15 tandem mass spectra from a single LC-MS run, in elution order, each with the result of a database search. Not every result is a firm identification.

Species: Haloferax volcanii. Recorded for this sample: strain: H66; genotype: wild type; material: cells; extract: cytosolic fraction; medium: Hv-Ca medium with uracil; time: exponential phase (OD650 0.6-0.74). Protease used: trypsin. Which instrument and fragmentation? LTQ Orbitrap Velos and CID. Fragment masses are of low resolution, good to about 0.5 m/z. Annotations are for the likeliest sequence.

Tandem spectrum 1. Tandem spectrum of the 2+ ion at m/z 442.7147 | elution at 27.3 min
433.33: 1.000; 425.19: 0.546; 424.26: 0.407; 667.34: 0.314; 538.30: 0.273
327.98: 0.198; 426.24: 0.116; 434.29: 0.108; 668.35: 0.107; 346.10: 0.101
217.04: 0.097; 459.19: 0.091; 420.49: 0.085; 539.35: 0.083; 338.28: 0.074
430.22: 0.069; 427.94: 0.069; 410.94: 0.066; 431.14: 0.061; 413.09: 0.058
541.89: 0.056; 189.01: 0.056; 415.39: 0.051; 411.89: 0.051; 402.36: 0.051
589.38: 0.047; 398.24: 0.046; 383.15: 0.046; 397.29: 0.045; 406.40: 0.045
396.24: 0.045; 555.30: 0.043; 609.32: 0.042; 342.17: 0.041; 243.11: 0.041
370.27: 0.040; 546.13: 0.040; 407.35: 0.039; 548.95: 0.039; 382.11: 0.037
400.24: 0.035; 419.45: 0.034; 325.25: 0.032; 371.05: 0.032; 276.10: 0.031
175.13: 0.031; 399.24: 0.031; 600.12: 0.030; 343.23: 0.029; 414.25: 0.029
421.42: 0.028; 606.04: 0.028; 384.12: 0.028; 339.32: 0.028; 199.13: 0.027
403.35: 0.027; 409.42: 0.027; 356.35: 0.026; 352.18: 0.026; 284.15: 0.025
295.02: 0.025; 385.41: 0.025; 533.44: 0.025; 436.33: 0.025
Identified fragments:
y1	175.13
b2-H2O	199.13
b2	217.04
b3-H2O	327.98
b3	346.10
y3	425.19
y3 iso1	426.24
precursor-H2O(2+)	433.33
b4	459.19
y4	538.30
y4 iso1	539.35
b5	546.13
y5	667.34
y5 iso1	668.35
Suggested sequence: DTELSYR isolated at M+1 (0.98)
Bonds covered: 5 of 6

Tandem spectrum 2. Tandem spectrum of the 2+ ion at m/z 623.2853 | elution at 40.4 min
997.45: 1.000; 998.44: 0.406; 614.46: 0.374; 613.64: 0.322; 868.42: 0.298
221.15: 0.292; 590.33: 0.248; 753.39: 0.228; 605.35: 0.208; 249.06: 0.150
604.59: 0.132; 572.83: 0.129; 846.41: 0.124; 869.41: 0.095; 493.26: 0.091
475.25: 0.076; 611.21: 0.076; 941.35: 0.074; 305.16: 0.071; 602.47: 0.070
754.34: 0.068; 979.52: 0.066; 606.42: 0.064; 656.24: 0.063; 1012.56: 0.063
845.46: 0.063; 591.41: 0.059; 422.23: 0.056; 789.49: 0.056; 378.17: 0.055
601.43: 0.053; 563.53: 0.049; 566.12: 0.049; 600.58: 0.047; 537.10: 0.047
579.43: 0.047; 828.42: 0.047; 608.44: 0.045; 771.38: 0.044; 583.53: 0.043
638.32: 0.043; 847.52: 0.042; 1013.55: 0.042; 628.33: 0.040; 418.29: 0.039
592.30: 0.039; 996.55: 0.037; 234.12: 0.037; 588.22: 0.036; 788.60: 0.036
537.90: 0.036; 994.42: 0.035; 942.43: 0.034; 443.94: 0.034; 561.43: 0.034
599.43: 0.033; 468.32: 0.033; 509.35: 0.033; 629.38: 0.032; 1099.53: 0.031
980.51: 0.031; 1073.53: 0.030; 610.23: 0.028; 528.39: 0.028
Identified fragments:
a2	221.15
y2	234.12
b2	249.06
y3	305.16
b3	378.17
y4	418.29
b4	493.26
y10(2+)	572.83
y6	590.33
y6 iso1	591.41
precursor-H2O(2+)	614.46
b5-H2O	638.32
b5	656.24
y7	753.39
b6	771.38
b7	828.42
y8	868.42
y8 iso1	869.41
b8	941.35
b8 iso1	942.43
y9-H2O	979.52
b9-H2O	994.42
y9	997.45
y9 iso1	998.44
b9	1012.56
b9 iso1	1013.55
b10	1099.53
Suggested sequence: TFEDYN(+0.98)GIASK (0.99)
Bonds covered: 10 of 10

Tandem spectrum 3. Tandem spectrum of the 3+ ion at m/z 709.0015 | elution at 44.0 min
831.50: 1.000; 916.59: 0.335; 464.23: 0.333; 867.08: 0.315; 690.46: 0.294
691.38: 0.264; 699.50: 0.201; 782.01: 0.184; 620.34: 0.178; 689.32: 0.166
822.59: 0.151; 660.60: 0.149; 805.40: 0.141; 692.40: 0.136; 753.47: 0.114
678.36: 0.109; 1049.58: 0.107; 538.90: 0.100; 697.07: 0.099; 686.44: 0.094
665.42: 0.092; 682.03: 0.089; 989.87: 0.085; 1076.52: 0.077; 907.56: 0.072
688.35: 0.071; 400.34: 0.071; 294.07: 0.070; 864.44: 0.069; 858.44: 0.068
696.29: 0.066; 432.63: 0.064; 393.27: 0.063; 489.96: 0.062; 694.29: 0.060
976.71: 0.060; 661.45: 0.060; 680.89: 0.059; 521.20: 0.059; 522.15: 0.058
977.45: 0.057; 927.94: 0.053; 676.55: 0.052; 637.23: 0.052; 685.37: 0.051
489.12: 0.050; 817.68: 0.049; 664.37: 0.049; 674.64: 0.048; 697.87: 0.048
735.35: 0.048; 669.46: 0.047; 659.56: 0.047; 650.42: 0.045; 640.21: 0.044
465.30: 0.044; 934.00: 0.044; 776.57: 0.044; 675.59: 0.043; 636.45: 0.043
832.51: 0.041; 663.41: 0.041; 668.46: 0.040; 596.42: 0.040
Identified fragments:
y2	294.07
y3	393.27
b8(2+)	432.63
y4	464.23
y4 iso1	465.30
b10(2+)	538.90
b11(2+)	596.42
y6	620.34
b13(2+)	689.32
b7	735.35
b14(2+)	753.47
b15(2+)	782.01
y8	805.40
b16-H2O(2+)	822.59
b16(2+)	831.50
b8	864.44
b17(2+)	867.08
b18(2+)	916.59
b9	977.45
b19(2+)	989.87
y10	1049.58
b10	1076.52
Suggested sequence: HN(+0.98)GEPAQEIVDEGQGVAVM(+15.99)K (0.85); alternatively HNGEPAQ(+0.98)EIVDEGQGVAVM(+15.99)K (0.05)
Bonds covered: 13 of 19

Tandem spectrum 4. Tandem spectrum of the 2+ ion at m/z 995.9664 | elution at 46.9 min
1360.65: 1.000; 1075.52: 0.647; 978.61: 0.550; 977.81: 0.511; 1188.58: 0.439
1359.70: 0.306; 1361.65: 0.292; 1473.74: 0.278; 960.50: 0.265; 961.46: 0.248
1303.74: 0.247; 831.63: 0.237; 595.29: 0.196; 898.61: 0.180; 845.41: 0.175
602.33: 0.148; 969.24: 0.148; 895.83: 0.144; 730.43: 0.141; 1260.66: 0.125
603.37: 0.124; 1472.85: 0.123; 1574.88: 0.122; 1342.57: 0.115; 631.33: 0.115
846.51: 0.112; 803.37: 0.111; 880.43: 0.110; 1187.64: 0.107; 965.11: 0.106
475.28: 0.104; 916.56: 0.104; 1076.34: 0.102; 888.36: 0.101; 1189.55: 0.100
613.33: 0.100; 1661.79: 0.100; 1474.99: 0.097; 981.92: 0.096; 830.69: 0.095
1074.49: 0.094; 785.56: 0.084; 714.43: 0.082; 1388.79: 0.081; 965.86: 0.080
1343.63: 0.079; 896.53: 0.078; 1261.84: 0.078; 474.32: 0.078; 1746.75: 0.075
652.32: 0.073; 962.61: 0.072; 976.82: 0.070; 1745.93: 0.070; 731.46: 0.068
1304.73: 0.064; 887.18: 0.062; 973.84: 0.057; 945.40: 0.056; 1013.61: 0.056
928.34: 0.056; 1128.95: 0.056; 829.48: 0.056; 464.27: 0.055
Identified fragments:
y4	475.28
b6-H2O	613.33
b6	631.33
y12(2+)	652.32
y7-NH3	714.43
y7	731.46
b8-H2O	785.56
b8	803.37
y8-NH3	829.48
y16(2+)	831.63
y17-H2O(2+)	887.18
b9-H2O	898.61
b9	916.56
y18(2+)	945.40
y9	961.46
y9 iso1	962.61
b10-NH3	1013.61
y10	1075.52
y10 iso1	1076.34
y11	1188.58
y11 iso1	1189.55
b12	1260.66
b12 iso1	1261.84
y12	1303.74
y12 iso1	1304.73
y13-H2O	1342.57
y13	1360.65
y13 iso1	1361.65
b13	1388.79
y14	1473.74
y15	1574.88
y16	1661.79
b17	1745.93
b17 iso1	1746.75
Suggested sequence: TVESTLGDLNDDQGANN(+0.98)VK (0.50); alternatively TVESTLGDLNDDQGAN(+0.98)NVK (0.35); alternatively TVESTLGDLN(+0.98)DDQGANNVK (0.05)

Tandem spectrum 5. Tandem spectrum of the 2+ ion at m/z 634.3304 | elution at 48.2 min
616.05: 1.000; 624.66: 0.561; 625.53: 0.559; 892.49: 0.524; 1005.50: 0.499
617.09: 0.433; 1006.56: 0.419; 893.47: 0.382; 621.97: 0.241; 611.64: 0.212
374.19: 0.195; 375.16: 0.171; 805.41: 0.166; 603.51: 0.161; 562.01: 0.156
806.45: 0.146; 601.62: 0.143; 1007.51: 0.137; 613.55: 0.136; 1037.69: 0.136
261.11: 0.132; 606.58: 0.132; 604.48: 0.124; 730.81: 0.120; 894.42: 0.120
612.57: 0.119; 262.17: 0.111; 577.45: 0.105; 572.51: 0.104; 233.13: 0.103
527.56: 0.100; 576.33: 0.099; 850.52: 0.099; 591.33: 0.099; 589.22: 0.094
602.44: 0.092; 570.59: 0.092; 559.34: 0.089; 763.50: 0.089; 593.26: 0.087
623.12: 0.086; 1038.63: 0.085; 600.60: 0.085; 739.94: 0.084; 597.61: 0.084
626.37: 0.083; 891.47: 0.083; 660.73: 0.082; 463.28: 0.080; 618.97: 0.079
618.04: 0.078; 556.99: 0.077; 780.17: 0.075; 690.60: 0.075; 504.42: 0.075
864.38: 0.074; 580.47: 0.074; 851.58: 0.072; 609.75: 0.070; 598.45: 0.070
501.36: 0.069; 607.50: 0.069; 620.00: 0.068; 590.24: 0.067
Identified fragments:
a2	233.13
b2	261.11
y2	262.17
b3	374.19
b5	576.33
precursor-H2O(2+)	624.66
y7	805.41
b8	891.47
y8	892.49
y8 iso1	893.47
y9	1005.50
Suggested sequence: M(+15.99)ILSDSDILSR isolated at M+2 (0.99)
Bonds covered: 6 of 10

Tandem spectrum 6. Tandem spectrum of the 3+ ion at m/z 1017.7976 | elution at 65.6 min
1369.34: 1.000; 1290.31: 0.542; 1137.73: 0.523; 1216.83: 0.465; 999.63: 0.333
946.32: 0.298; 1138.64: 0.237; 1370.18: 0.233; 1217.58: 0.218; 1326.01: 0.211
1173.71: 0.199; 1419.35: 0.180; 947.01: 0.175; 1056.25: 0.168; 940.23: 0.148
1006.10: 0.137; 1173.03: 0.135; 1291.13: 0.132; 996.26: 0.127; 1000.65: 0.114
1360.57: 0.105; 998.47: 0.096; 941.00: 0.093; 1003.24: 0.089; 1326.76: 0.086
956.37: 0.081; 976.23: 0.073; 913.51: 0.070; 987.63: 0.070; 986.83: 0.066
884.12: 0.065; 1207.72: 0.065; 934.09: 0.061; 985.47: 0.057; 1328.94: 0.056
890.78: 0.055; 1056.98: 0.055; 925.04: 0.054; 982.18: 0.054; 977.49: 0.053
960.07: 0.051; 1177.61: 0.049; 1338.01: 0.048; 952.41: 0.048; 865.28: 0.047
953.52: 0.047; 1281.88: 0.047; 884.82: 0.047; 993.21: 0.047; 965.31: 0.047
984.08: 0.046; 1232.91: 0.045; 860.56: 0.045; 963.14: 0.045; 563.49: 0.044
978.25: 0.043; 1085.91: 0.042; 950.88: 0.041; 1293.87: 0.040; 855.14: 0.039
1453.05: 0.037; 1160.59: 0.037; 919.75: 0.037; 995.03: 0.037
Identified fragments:
y14(2+)	855.14
y16(2+)	934.09
b9 or y25-H2O(3+)	940.23
y25(3+)	946.32
y8-NH3	985.47
y17(2+)	998.47
y18(2+)	1056.25
y19(2+)	1137.73
b21(2+)	1160.59
y20(2+)	1173.03
y21(2+)	1216.83
y22(2+)	1290.31
y23(2+)	1326.01
y24-NH3(2+) or y24-H2O(2+)	1360.57
y24(2+)	1369.34
Suggested sequence: TLVSAM(+15.99)SAYDESADFEDVTDREVNLEK isolated at M+1 (0.75); alternatively TLVSAM(+15.99)SAYDESADFEDVTDREVN(+0.98)LEK (0.25)

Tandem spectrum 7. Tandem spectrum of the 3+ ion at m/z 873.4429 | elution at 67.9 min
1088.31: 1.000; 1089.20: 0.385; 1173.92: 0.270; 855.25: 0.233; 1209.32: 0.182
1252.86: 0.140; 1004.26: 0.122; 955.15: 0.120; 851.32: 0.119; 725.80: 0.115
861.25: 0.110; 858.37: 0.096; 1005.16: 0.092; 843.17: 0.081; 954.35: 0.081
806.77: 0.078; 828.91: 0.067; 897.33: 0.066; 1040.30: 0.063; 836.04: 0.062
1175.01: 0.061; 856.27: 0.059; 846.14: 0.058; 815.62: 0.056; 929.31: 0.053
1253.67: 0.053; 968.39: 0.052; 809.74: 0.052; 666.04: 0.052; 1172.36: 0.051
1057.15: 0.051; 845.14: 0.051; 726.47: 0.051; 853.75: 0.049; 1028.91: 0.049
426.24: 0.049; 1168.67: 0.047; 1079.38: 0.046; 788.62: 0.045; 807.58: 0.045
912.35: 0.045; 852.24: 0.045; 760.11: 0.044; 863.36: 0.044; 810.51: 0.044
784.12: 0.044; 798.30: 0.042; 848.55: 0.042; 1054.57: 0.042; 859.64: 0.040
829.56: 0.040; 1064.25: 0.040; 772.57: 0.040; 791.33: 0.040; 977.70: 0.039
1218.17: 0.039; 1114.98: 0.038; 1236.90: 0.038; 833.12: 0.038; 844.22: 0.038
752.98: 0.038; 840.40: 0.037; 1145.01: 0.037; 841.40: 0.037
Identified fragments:
b5-NH3	426.24
y12(2+)	666.04
y20(3+)	725.80
b17(2+)	851.32
y17(2+) or b10-H2O	954.35
y18(2+)	1004.26
y20(2+)	1088.31
y22(2+)	1173.92
y23(2+)	1209.32
y24(2+)	1252.86
Suggested sequence: ISAGNPAVDFEADTGRVETVVVDQK isolated at M+1 (0.98)
Bonds covered: 7 of 24

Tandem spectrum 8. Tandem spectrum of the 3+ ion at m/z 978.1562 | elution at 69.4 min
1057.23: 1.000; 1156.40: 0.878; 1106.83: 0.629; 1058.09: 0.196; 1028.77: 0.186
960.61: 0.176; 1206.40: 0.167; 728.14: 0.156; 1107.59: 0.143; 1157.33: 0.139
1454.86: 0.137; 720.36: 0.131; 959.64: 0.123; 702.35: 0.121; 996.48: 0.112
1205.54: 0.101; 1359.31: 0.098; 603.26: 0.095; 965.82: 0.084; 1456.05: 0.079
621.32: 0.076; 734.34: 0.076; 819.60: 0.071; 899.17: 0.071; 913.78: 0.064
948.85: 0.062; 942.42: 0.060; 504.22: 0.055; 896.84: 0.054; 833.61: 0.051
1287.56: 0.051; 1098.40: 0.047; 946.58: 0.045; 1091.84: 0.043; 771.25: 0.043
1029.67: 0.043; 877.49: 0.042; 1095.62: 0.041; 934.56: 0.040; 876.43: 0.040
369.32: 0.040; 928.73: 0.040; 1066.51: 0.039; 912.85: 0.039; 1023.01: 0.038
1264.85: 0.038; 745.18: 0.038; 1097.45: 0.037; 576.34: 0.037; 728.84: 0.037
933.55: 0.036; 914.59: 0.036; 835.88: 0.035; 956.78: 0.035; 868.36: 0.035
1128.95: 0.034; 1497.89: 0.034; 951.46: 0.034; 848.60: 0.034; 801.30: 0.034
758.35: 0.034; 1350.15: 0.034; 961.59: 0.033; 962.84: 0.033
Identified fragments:
y3	369.32
b5-H2O	504.22
b6-H2O	603.26
b6	621.32
y6 or b7-H2O	702.35
b7	720.36
y13(2+)	728.14
b9	876.43
y16(2+)	899.17
y17-H2O(2+)	933.55
y19(2+)	1028.77
y20(2+)	1057.23
y21(2+)	1106.83
y22(2+)	1156.40
y23(2+)	1205.54
y13	1454.86
y13 iso1	1456.05
Suggested sequence: EGGDYVVVGN(+0.98)GSQVDPVAEKLDLGYPPR isolated at M+1 (0.90)
Bonds covered: 8 of 27

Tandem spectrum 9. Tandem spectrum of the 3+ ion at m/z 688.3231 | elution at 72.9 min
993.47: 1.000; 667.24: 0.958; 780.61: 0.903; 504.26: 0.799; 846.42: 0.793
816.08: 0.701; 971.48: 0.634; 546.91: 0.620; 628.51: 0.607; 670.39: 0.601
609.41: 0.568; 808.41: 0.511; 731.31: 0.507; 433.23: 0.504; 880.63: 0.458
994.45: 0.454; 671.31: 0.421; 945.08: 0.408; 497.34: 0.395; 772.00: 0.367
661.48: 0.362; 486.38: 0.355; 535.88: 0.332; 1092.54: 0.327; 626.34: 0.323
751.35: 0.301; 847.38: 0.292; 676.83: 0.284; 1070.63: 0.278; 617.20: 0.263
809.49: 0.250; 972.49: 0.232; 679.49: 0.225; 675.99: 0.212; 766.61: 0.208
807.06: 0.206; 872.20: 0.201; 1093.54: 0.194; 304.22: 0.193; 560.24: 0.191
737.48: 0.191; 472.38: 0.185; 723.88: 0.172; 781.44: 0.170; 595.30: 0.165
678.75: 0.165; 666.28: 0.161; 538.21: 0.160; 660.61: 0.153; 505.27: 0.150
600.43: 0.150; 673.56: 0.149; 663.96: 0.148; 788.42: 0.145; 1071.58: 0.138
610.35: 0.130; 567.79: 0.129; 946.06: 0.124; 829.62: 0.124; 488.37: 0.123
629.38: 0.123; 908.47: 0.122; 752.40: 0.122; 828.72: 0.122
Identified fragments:
y2	304.22
y3	433.23
b9(2+)	486.38
y8(2+)	497.34
y4	504.26
y4 iso1	505.27
b10(2+)	535.88
y9(2+)	546.91
b11(2+)	609.41
y5	617.20
y10(2+)	628.51
y11(2+)	663.96
b12(2+)	667.24
b13(2+)	723.88
y6	731.31
y12(2+) or b7	737.48
b14(2+)	780.61
b15-H2O(2+)	807.06
b8	808.41
b8 iso1	809.49
b15(2+)	816.08
y7	846.42
y7 iso1	847.38
b16(2+)	880.63
b17(2+)	945.08
b9	971.48
b9 iso1	972.49
y8	993.47
y8 iso1	994.45
b10	1070.63
b10 iso1	1071.58
y9	1092.54
y9 iso1	1093.54
Suggested sequence: GK(+14.02)GGFEFAYVM(+15.99)DNLAEER (0.45); alternatively GKGGFE(+14.02)FAYVM(+15.99)DNLAEER (0.40)

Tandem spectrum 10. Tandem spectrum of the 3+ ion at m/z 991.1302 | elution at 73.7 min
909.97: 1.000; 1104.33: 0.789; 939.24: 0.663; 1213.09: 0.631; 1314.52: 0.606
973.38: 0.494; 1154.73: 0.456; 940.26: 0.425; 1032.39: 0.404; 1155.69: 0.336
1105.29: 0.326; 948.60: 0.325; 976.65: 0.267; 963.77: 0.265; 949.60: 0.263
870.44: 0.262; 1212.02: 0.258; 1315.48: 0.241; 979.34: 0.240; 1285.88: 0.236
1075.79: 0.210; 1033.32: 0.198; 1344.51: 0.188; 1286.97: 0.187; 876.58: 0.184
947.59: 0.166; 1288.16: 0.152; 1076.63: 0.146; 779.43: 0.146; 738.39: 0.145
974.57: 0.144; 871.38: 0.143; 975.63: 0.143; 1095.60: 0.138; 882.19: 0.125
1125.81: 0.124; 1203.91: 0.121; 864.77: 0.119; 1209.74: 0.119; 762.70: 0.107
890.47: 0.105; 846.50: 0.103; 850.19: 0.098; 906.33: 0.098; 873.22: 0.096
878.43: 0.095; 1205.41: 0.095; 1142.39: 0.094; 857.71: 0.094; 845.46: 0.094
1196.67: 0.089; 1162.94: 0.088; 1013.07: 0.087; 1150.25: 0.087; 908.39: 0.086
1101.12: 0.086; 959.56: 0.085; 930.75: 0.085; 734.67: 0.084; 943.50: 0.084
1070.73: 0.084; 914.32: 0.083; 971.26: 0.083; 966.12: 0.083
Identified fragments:
y7	845.46
y15(2+) or b9-H2O	890.47
b9	908.39
y16(2+)	939.24
y8	976.65
y18(2+)	1032.39
y19(2+)	1075.79
y20(2+)	1104.33
y21(2+)	1154.73
y22(2+)	1212.02
y23(2+)	1285.88
y24(2+)	1314.52
Suggested sequence: DEVGFDTGSGEPQENFVADMSIEQLKK isolated at M+1 (0.90)
Bonds covered: 10 of 26

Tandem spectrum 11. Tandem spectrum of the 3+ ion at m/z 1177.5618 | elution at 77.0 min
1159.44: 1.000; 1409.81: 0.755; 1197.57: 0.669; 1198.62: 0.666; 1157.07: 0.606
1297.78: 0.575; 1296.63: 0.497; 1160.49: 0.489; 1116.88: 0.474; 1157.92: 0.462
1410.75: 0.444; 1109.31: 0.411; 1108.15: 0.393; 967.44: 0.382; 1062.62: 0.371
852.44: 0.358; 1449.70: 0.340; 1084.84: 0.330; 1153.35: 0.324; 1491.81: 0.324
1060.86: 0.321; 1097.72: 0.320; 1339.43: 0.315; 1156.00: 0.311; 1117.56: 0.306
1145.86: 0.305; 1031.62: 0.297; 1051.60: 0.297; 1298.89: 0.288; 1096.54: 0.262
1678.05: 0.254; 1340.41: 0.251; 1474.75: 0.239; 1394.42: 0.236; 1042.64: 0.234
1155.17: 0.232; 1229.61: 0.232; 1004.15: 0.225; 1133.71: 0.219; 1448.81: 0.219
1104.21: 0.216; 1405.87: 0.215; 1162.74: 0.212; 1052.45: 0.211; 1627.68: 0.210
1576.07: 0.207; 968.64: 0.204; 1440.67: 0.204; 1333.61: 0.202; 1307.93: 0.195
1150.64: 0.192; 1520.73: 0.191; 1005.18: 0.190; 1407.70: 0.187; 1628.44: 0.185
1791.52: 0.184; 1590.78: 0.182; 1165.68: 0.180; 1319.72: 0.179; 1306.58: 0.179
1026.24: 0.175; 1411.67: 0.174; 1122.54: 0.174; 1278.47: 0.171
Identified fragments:
y7	852.44
y8	967.44
y8 iso1	968.64
b19(2+)	1004.15
b9	1031.62
b20-H2O(2+)	1051.60
b20(2+)	1060.86
y19(2+)	1062.62
y9	1096.54
b21(2+)	1116.88
b11	1159.44
b11 iso1	1160.49
y10	1197.57
y11	1296.63
b12	1306.58
b25(2+)	1339.43
y12	1409.81
y12 iso1	1410.75
b15	1590.78
b30(2+)	1627.68
b31(2+)	1678.05
Suggested sequence: GYPVLKEEDGAM(+15.99)VGQAEDTIIVTEDGYENLTR isolated at M+2 (0.85); alternatively GYPVLKEEDGAM(+15.99)VGQ(+0.98)AEDTIIVTEDGYENLTR isolated at M+1 (0.05)
Bonds covered: 14 of 31

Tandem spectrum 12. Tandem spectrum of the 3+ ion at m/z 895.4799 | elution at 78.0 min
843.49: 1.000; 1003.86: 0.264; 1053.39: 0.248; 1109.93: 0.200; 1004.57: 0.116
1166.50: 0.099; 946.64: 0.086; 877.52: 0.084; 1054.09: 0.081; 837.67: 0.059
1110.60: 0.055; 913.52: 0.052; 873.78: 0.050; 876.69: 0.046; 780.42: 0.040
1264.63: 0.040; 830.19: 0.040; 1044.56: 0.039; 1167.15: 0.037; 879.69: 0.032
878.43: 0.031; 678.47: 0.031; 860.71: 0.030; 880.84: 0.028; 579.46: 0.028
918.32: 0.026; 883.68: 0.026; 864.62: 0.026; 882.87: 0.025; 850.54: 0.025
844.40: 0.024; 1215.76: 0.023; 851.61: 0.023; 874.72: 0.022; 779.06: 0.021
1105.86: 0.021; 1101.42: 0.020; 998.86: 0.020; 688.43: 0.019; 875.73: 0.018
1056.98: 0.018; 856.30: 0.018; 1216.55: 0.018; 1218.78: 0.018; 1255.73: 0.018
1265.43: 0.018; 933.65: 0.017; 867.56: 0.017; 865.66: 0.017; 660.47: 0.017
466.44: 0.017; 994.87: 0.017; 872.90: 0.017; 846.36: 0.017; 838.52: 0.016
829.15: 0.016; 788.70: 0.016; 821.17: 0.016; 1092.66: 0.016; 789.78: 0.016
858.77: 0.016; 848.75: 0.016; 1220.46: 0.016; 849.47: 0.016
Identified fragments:
b6	579.46
b7	678.47
y24(3+)	843.49
b9	850.54
y17(2+)	918.32
y18(2+)	946.64
y19(2+)	1003.86
y20(2+)	1053.39
y21(2+)	1109.93
y22(2+)	1166.50
y24(2+)	1264.63
Suggested sequence: GVPVLLVN(+0.98)GDTLSVTDRAEDIVSTGR (0.85)
Bonds covered: 7 of 25

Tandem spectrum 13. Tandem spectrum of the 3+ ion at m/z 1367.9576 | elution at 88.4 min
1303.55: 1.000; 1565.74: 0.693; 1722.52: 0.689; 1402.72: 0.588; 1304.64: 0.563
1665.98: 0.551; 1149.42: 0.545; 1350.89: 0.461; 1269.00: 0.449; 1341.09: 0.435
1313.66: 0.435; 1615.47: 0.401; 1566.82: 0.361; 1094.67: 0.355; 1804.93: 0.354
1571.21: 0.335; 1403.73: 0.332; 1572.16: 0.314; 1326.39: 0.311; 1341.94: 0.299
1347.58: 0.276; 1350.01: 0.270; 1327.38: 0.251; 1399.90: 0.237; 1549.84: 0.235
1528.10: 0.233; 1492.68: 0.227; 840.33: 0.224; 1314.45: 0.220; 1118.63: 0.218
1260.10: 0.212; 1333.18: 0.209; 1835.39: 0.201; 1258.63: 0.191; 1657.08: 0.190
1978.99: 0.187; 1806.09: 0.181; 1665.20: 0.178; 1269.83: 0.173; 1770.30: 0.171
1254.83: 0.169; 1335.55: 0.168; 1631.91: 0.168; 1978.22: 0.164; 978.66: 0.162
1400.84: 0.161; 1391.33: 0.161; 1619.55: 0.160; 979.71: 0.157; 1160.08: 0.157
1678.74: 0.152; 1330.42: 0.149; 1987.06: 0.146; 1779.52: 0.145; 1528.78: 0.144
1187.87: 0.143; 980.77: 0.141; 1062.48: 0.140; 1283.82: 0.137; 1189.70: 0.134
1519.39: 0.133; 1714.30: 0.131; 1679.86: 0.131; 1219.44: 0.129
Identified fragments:
y7	840.33
y19(2+)	1062.48
y9	1118.63
y21(2+)	1149.42
y10	1189.70
b13-H2O	1258.63
b27-H2O(2+)	1260.10
b27(2+)	1269.00
y11	1303.55
y11 iso1	1304.64
y25(2+)	1313.66
b28(2+)	1350.89
b29-H2O(2+)	1391.33
y12	1402.72
y12 iso1	1403.73
b31(2+)	1492.68
y30-H2O(2+)	1519.39
y30(2+)	1528.10
y13	1565.74
y13 iso1	1566.82
y32(2+)	1615.47
b33(2+)	1631.91
y33(2+)	1665.98
y14	1678.74
y14 iso1	1679.86
y34(2+)	1722.52
b19	1804.93
b19 iso1	1806.09
Suggested sequence: ITDSEILTSSGGDVTGSAISSSDAGN(+0.98)LYVNADYNYESAEK (0.65); alternatively ITDSEILTSSGGDVTGSAISSSDAGNLYVN(+0.98)ADYNYESAEK (0.05)

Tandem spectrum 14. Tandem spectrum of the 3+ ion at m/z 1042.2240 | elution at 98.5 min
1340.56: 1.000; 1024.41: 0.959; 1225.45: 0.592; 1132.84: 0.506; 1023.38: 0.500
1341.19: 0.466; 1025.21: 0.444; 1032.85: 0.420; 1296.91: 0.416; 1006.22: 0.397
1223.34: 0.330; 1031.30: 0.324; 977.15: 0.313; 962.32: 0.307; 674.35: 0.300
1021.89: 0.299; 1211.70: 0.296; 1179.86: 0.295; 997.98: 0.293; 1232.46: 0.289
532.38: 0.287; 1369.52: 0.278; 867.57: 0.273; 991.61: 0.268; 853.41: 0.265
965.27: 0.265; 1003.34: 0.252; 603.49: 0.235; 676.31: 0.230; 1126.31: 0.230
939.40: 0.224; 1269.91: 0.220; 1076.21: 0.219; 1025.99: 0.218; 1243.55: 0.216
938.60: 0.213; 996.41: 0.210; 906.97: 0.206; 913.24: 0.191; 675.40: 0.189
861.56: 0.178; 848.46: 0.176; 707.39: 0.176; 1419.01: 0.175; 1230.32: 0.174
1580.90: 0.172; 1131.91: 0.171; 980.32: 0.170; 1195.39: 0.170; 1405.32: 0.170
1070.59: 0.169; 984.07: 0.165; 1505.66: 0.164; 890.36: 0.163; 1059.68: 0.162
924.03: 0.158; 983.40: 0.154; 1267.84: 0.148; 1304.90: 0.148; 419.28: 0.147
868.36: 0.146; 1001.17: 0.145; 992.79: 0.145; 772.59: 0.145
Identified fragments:
a4	419.28
y5	532.38
y6	603.49
y7	674.35
y14(2+) or y20(3+)	707.39
y17(2+)	890.36
y18-H2O(2+)	938.60
b17(2+)	962.32
b9	1003.34
b11-H2O	1211.70
b22(2+)	1225.45
Suggested sequence: GILYVDEVNLLDDHLVDLLLDAAASGVNR isolated at M+2 (0.30)

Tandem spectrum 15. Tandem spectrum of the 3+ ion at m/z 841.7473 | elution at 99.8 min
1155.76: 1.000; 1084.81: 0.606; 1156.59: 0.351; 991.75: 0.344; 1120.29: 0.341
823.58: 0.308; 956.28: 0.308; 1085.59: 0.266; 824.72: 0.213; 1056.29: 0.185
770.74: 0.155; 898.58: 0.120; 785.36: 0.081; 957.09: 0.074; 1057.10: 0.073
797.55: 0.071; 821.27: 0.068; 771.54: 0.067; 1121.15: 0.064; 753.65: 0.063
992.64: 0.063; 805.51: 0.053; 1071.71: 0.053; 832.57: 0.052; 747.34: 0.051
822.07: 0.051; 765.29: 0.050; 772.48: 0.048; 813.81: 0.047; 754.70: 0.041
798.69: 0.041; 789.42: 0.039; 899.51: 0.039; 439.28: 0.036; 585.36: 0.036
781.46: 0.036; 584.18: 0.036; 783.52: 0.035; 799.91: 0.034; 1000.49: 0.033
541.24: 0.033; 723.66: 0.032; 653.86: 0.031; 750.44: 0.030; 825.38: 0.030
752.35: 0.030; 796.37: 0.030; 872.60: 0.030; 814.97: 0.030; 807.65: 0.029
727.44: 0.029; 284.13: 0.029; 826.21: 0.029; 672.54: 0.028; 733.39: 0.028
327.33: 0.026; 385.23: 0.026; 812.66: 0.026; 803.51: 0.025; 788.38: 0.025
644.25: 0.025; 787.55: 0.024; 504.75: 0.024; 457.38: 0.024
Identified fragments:
b3	284.13
b6	541.24
y12(2+)	653.86
b8	727.44
y23(3+)	770.74
y15(2+)	789.42
y17(2+)	898.58
y18(2+)	956.28
y19(2+)	991.75
y20(2+)	1056.29
y21(2+)	1084.81
y22(2+)	1120.29
y23(2+)	1155.76
Suggested sequence: LVAAGEADFAATVASDVFAHFEGAR isolated at M+1 (0.90)
Bonds covered: 9 of 24